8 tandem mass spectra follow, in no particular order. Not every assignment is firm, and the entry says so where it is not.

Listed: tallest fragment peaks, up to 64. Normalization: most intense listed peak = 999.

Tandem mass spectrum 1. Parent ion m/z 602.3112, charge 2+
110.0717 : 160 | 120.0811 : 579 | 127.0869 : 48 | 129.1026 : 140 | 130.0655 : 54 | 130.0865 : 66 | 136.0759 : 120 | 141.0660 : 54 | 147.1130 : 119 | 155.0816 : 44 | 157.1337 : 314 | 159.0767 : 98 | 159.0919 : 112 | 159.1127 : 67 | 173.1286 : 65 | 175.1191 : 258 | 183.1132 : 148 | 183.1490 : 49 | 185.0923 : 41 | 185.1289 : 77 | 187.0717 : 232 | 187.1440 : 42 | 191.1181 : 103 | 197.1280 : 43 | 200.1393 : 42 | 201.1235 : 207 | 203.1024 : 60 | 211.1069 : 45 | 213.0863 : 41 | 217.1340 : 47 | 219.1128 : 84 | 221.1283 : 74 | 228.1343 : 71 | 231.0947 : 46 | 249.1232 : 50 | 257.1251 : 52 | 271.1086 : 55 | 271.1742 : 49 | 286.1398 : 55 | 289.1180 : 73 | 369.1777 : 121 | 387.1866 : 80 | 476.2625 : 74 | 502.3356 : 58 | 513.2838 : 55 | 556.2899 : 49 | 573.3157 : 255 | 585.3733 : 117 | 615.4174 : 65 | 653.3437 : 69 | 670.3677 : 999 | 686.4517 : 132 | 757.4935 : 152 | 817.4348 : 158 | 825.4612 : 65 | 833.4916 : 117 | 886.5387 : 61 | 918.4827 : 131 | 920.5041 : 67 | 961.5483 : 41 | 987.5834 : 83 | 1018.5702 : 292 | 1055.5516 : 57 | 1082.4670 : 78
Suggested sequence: GEVTFPPPFGR, 0.99
Formula: C57H82N14O15; Precursor error: -0.5 ppm; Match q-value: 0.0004; Cleavage: one end was not made by the enzyme
Annotation:
m/z 175.12: y1+
m/z 476.26: y4+
m/z 573.32: y5+
m/z 670.37: y6+
m/z 817.43: y7+
m/z 918.48: y8+
m/z 187.07: b2+
m/z 286.14: b3+
m/z 387.19: b4+
m/z 556.29: y5-NH3+
m/z 653.34: y6-NH3+
m/z 369.18: b4-H2O+
m/z 159.08: a2+
m/z 173.13: int. VT-CO
m/z 183.11: int. VT-H2O
m/z 201.12: int. VT
m/z 221.13: int. TF-CO
m/z 249.12: int. TF
m/z 120.08: imm. F

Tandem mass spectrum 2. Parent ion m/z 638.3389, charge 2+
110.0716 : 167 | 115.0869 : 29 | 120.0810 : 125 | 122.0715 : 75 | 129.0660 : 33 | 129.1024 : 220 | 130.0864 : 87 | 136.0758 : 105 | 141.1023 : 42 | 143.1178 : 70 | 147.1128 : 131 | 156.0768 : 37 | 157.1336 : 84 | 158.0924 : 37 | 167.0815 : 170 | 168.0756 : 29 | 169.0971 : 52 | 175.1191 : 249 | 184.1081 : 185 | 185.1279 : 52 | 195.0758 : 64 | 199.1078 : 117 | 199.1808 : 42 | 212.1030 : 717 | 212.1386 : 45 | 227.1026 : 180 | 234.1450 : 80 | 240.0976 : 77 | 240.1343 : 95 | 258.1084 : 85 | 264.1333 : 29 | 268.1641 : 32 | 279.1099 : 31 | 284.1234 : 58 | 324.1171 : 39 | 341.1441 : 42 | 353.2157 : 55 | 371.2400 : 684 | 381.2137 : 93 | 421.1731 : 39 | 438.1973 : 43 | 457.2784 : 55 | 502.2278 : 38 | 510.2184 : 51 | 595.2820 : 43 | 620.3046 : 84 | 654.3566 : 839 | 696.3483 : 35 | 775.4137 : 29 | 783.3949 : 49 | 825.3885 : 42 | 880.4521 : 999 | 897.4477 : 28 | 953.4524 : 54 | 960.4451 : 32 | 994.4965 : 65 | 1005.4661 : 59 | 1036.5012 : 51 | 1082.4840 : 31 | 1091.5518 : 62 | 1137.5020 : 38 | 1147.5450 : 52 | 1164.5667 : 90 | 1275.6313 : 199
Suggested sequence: IAPNPEPADPVR, 0.99
Formula: C56H90N16O18; Precursor error: +1.1 ppm; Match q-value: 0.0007; Cleavage: one end was not made by the enzyme
Annotation:
m/z 175.12: y1+
m/z 371.24: y3+
m/z 654.36: y6+
m/z 783.39: y7+
m/z 880.45: y8+
m/z 994.50: y9+
m/z 1091.55: y10+
m/z 185.13: b2+
m/z 158.09: y1-NH3+
m/z 157.13: a2+
m/z 141.10: int. AP-CO
m/z 169.10: int. AP
m/z 184.11: int. PN-CO
m/z 199.11: int. PE-CO
m/z 212.10: int. PN
m/z 227.10: int. PE
m/z 284.12: int. PAD
m/z 341.14: int. NPE
m/z 438.20: int. PNPE
m/z 510.22: int. PEPAD

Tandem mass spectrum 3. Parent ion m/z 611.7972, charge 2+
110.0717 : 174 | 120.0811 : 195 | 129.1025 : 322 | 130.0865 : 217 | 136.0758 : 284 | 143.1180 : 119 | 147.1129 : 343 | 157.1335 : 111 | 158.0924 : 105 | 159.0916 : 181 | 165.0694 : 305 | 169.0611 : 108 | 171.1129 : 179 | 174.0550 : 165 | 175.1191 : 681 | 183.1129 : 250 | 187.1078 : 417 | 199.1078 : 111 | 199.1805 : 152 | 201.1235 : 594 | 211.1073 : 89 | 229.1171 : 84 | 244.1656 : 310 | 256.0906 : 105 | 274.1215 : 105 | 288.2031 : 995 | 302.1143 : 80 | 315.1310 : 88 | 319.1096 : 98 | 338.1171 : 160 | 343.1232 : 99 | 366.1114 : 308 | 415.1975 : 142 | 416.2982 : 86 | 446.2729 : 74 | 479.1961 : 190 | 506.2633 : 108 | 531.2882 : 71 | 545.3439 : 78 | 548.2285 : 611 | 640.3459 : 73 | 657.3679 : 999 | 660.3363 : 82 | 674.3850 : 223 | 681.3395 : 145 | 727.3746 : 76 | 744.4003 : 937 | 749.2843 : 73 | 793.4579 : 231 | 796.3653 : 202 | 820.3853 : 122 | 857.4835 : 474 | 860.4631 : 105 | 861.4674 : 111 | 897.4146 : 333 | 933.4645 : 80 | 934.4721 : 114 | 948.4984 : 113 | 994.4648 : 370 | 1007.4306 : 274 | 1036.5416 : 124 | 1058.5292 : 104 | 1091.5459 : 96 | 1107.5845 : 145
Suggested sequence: M[+15.9949]W[+31.9898]LSPNGTIR, 0.90
Formula: C52H83N15O17S; Precursor error: -1.1 ppm; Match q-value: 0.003
Annotation:
m/z 175.12: y1+
m/z 288.20: y2+
m/z 446.27: y4+
m/z 657.37: y6+
m/z 744.40: y7+
m/z 857.48: y8+
m/z 366.11: b2+
m/z 479.20: b3+
m/z 158.09: y1-NH3+
m/z 640.35: y6-NH3+
m/z 727.37: y7-NH3+
m/z 1058.53: y9-NH3+
m/z 302.11: b2-CH4SO+
m/z 415.20: b3-CH4SO+
m/z 338.12: a2+
m/z 159.09: imm. W

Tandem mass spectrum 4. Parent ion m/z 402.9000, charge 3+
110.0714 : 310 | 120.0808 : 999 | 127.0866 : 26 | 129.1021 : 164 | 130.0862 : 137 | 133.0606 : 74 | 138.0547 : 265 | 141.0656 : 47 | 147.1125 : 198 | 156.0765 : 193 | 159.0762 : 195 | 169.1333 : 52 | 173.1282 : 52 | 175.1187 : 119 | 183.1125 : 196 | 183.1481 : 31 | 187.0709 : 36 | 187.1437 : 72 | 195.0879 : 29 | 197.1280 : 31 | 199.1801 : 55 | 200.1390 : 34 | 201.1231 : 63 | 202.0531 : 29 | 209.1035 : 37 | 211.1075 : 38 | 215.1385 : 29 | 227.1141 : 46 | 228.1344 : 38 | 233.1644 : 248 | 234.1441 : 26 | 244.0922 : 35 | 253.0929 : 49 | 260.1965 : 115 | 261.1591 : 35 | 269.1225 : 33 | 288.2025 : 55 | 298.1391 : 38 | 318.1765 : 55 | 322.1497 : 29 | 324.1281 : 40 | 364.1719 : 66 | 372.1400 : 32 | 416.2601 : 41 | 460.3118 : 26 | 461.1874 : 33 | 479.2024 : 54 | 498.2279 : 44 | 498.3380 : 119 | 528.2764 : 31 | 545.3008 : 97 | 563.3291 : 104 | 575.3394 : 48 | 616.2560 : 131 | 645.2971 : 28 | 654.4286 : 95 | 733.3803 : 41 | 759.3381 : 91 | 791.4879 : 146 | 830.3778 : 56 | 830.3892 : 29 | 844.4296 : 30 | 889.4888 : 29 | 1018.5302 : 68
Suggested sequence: AM[+15.9949]PVHGVPILR as its M+1 isotope, 0.65; else something unlisted, 0.35
Annotation:
m/z 175.12: y1+
m/z 288.20: y2+
m/z 498.34: y4+
m/z 654.43: y6+
m/z 791.49: y7+
m/z 110.07: imm. H

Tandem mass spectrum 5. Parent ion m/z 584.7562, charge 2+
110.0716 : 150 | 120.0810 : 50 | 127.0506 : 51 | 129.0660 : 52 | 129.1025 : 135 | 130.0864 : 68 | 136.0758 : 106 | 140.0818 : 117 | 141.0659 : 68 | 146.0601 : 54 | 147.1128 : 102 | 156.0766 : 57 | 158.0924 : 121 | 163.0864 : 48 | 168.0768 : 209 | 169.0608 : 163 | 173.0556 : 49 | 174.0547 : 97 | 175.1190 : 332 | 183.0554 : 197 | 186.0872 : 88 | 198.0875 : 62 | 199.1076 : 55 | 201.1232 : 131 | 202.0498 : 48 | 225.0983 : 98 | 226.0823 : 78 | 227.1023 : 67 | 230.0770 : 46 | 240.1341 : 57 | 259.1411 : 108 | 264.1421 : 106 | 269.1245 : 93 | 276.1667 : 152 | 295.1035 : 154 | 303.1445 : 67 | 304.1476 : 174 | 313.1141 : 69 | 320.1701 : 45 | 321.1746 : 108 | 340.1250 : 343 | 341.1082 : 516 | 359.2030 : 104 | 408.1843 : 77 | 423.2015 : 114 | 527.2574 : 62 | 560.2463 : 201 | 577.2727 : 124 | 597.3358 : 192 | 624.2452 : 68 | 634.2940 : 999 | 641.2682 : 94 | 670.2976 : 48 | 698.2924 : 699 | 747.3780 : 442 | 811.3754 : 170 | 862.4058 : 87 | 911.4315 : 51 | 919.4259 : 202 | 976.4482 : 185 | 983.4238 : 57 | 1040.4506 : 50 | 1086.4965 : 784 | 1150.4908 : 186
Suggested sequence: QGGDLGW[+31.9898]M[+15.9949]TR, 0.90
Formula: C47H73N15O18S; Precursor error: -0.0 ppm; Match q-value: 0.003
Annotation:
m/z 175.12: y1+
m/z 276.17: y2+
m/z 423.20: y3+
m/z 641.27: y4+
m/z 698.29: y5+
m/z 811.38: y6+
m/z 983.42: y8+
m/z 1040.45: y9+
m/z 186.09: b2+
m/z 259.14: y2-NH3+
m/z 359.20: y3-CH4SO+
m/z 577.27: y4-CH4SO+
m/z 624.25: y4-NH3+
m/z 634.29: y5-CH4SO+
m/z 747.38: y6-CH4SO+
m/z 862.41: y7-CH4SO+
m/z 919.43: y8-CH4SO+
m/z 976.45: y9-CH4SO+
m/z 168.08: b2-H2O+
m/z 169.06: b2-NH3+
m/z 225.10: b3-H2O+
m/z 226.08: b3-NH3+
m/z 340.13: b4-H2O+
m/z 341.11: b4-NH3+
m/z 158.09: a2+
m/z 230.08: int. GGD

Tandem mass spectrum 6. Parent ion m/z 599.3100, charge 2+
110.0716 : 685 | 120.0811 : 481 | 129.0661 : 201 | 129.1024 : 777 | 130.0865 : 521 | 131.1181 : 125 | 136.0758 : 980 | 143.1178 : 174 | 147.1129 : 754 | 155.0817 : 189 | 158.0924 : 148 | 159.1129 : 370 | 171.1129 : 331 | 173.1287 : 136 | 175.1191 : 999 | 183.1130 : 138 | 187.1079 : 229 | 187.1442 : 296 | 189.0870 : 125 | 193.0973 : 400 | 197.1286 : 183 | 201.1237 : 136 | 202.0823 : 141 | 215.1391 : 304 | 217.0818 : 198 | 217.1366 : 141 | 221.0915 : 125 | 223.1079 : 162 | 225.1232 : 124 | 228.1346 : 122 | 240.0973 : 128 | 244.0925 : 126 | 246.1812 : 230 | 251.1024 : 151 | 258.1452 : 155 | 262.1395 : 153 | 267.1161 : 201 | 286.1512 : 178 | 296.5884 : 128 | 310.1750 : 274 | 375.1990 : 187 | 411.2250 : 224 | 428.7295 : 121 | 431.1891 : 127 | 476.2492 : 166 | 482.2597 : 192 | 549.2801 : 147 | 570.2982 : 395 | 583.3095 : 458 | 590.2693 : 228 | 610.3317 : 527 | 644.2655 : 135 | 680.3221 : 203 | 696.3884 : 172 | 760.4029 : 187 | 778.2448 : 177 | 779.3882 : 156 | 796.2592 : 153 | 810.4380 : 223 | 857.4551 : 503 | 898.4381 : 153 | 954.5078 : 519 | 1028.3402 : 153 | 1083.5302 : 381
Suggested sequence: IGSENITATYK as its M+1 isotope, 0.90
Formula: C52H85N13O19; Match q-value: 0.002
Annotation:
m/z 147.11: y1+
m/z 310.18: y2+
m/z 411.23: y3+
m/z 482.26: y4+
m/z 583.31: y5+
m/z 696.39: y6+
m/z 810.44: y7+
m/z 1083.53: y10+
m/z 171.11: b2+
m/z 258.15: b3+
m/z 129.10: y1-H2O+
m/z 130.09: y1-NH3+
m/z 143.12: a2+
m/z 136.08: imm. Y

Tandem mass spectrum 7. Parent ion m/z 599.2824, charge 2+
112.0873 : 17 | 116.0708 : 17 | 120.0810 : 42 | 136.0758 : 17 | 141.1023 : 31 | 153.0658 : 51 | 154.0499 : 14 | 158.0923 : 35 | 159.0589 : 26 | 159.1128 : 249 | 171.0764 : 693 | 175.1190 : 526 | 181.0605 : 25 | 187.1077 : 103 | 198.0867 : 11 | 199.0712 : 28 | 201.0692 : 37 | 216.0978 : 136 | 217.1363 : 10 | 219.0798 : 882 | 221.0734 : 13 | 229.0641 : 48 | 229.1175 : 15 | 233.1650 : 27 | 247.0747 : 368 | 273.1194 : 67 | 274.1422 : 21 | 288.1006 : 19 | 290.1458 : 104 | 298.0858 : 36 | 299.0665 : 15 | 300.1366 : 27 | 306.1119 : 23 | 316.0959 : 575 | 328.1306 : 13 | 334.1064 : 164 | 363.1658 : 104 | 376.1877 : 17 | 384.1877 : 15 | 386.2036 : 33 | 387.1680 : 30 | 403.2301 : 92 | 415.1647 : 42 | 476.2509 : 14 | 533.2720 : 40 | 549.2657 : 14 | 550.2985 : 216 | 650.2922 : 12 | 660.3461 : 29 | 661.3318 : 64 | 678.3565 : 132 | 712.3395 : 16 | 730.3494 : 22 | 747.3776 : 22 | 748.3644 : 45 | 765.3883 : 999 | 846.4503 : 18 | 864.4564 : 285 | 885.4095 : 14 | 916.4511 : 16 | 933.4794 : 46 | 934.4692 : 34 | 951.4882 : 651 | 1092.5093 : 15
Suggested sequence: DMSVSQFIDR, 0.75; else something unlisted, 0.25
Annotation:
m/z 175.12: y1+
m/z 290.15: y2+
m/z 403.23: y3+
m/z 550.30: y4+
m/z 678.36: y5+
m/z 765.39: y6+
m/z 864.46: y7+
m/z 951.49: y8+
m/z 476.25: y8++
m/z 247.07: b2+
m/z 334.11: b3+
m/z 158.09: y1-NH3+
m/z 273.12: y2-NH3+
m/z 386.20: y3-NH3+
m/z 533.27: y4-NH3+
m/z 660.35: y5-H2O+
m/z 661.33: y5-NH3+
m/z 747.38: y6-H2O+
m/z 748.36: y6-NH3+
m/z 846.45: y7-H2O+
m/z 933.48: y8-H2O+
m/z 934.47: y8-NH3+
m/z 229.06: b2-H2O+
m/z 316.10: b3-H2O+
m/z 415.16: b4-H2O+
m/z 219.08: a2+
m/z 306.11: a3+
m/z 159.11: int. SV-CO
m/z 187.11: int. SV
m/z 198.09: int. SQ-H2O
m/z 216.10: int. SQ
m/z 229.12: int. ID
m/z 274.14: int. SVS
m/z 363.17: int. SQF
m/z 376.19: int. FID
m/z 112.09: imm. R-NH3
m/z 120.08: imm. F

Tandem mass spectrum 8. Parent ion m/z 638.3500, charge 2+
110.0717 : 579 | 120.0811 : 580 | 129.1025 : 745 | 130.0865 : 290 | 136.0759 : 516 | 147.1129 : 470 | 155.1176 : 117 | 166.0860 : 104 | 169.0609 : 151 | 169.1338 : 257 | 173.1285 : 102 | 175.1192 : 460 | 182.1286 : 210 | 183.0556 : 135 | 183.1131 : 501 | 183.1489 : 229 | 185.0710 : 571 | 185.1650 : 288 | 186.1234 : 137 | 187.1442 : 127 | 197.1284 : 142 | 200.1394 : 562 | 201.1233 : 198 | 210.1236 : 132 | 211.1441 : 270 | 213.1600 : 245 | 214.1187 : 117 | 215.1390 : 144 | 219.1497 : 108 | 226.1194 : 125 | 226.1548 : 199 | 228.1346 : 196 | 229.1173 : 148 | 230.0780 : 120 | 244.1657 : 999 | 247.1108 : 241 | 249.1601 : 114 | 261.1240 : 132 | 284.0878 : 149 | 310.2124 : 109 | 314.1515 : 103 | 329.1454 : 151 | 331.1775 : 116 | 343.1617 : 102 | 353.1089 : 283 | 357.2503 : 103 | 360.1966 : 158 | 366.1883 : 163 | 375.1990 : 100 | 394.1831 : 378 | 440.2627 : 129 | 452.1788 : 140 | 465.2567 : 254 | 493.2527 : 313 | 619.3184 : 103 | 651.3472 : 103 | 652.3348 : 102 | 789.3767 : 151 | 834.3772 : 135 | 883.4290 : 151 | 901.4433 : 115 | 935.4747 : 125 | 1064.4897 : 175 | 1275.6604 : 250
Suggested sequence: QVIDNVYSIPK, 0.99
Formula: C58H94N14O18; Precursor error: -1.3 ppm; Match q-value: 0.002; Cleavage: one end was not made by the enzyme
Annotation:
m/z 147.11: y1+
m/z 244.17: y2+
m/z 357.25: y3+
m/z 228.13: b2+
m/z 129.10: y1-H2O+
m/z 130.09: y1-NH3+
m/z 226.15: y2-H2O+
m/z 210.12: b2-H2O+
m/z 651.35: b6-H2O+
m/z 652.33: b6-NH3+
m/z 901.44: b8-H2O+
m/z 200.14: a2+
m/z 329.15: int. DNV
m/z 343.16: int. IDN
m/z 136.08: imm. Y

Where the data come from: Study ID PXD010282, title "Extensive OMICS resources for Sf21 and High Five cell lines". Species listed for the study: Spodoptera frugiperda and Trichoplusia ni. Peptides were produced with trypsin as the protease. Fragment peaks have been charge-reduced to 1+ wherever their charge could be determined.